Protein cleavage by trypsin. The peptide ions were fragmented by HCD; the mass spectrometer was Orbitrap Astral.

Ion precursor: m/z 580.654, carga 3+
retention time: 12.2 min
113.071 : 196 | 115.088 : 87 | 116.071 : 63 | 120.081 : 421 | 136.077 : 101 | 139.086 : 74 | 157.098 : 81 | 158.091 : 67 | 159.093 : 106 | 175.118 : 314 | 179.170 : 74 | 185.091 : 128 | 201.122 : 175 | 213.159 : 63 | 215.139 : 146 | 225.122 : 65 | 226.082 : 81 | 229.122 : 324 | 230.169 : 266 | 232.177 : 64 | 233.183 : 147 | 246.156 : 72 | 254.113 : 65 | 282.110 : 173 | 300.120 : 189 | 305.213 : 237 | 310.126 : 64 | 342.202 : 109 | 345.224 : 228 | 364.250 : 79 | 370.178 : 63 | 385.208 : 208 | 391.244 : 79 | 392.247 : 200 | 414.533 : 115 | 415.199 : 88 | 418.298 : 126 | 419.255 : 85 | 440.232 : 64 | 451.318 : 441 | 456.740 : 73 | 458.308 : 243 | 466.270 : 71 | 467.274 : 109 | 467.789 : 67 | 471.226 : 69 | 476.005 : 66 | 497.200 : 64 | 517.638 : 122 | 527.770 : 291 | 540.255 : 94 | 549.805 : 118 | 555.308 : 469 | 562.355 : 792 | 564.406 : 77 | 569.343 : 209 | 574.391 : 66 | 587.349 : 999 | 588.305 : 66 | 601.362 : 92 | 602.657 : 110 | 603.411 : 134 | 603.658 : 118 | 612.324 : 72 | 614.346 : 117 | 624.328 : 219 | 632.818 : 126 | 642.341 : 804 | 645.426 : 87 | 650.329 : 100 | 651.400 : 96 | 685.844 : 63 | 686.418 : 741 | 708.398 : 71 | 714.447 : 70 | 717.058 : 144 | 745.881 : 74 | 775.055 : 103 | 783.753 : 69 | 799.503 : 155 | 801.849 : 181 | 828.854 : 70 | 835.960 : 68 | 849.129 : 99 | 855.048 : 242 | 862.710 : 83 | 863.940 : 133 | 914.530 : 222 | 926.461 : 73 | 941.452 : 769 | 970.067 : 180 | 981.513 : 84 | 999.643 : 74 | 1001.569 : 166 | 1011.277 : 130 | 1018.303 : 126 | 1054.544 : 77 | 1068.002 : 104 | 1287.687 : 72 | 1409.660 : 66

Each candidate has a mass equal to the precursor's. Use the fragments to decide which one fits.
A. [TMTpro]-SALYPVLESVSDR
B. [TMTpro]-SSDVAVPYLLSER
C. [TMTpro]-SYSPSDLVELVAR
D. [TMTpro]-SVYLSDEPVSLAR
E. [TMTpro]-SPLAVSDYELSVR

C, [TMTpro]-SYSPSDLVELVAR.

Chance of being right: 99%
Peaks accounted for: y1 at 175.118, y2 at 246.156, y3 at 345.224, y4 at 458.308, y5 at 587.349, y6 at 686.418, y7 at 799.503, y8 at 914.530, y9 at 1001.569, y10++ at 549.805, b1 at 392.247, b2 at 555.308, b3 at 642.341, b6 at 941.452, b7 at 1054.544, y1-NH3 at 158.091, y5-H2O at 569.343, b3-H2O at 624.328, a1 at 364.250, a3 at 614.346, PSD-H2O internal at 282.110, PSD internal at 300.120, LVE internal at 342.202, imm(Y) at 136.077, tag ion at 305.213